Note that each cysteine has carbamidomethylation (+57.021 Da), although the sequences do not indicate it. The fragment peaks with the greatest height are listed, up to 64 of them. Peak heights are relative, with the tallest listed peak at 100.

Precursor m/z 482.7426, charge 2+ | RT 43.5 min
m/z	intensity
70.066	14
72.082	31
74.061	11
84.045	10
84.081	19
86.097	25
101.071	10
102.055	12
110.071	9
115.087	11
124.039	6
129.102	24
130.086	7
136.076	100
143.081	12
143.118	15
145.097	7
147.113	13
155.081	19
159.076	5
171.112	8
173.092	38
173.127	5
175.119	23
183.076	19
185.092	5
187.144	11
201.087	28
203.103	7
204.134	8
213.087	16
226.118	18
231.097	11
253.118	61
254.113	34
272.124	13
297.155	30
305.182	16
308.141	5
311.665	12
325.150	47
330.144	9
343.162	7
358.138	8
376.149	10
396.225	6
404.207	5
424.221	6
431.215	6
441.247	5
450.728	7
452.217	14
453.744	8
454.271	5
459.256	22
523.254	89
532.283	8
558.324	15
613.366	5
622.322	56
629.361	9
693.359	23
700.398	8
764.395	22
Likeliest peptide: EAAAVAM(+15.99)TGK
Probability correct: 99%
Elemental formula: C39H69N11O15S
Monoisotopic mass: 963.4695 Da
Explained intensity: 59%
Cleavages seen: 8 of 9
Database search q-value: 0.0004
Peak labels:
- imm V, 72.082
- imm T, 74.061
- imm E-H2O, 84.045
- imm K-NH3, 84.081
- a1, 102.055
- internal-AA-CO, 115.087
- y1-H2O, 129.102
- y1-NH3, 130.086
- internal-AA, 143.081
- internal-AV-CO, 143.118
- y1, 147.113
- internal-TG, 159.076
- internal-AV, 171.112
- a2, 173.092
- b2-H2O, 183.076
- b2, 201.087
- y2, 204.134
- b3-H2O, 254.113
- b3, 272.124
- y3, 305.182
- y6 2+, 311.665
- b4-H2O, 325.150
- b4, 343.162
- b5-H2O, 424.221
- y4, 452.217
- y5-CH4SO, 459.256
- y5, 523.254
- y6-CH4SO, 558.324
- y6, 622.322
- y7-CH4SO, 629.361
- y7, 693.359
- y8-CH4SO, 700.398
- y8, 764.395

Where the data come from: Sample details: organism: Synechococcus; treatment: cyanophage infection. The enzyme used for digestion was trypsin. Fragmentation: HCD; instrument: Q Exactive.